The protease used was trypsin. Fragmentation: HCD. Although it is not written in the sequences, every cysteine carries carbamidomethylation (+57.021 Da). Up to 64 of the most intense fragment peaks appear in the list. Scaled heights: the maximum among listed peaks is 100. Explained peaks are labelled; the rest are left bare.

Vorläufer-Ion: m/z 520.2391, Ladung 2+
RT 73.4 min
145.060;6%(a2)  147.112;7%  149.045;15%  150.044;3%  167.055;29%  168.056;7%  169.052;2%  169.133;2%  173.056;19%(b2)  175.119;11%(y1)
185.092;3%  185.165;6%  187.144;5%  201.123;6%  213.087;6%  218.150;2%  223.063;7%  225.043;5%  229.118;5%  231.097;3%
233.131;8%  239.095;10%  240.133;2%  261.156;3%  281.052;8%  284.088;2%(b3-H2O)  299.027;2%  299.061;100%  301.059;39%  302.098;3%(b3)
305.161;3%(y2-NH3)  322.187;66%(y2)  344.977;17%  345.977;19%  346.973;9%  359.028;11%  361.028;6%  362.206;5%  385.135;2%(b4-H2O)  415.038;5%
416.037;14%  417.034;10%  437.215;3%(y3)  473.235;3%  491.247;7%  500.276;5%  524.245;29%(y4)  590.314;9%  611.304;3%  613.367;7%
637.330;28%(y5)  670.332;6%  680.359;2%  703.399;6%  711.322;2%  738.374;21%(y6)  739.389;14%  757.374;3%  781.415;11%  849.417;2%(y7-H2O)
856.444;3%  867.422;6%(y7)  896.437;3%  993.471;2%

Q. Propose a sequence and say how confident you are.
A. GDETLSDFR (0.99)
Another precursor seems to contribute: KEEIEQVLVETNK, 3+, precursor 520.28. Ions: y1 147.112, y2 261.156, y3 362.206, y4 491.247, y5 590.314, y6 703.399, b6 757.374, b7 856.444